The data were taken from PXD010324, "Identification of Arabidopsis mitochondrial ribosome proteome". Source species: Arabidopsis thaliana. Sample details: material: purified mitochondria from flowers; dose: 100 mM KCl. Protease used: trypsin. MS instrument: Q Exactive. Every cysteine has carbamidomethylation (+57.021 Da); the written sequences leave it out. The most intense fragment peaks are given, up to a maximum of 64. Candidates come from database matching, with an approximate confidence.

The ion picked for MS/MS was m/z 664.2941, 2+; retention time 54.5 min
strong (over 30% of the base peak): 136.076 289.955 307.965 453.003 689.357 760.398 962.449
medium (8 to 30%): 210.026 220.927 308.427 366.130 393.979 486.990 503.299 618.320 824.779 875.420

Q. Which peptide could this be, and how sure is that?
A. SDYSDAAN[+0.9840]SIGAR
Match confidence: 98%

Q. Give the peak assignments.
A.
m/z 136.076: immonium Y
m/z 366.130: b3
m/z 503.299: y5
m/z 618.320: y6
m/z 689.357: y7
m/z 760.398: y8
m/z 875.420: y9
m/z 962.449: y10

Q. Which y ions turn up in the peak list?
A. y5, y6, y7, y8, y9 and y10.

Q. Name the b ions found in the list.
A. b3.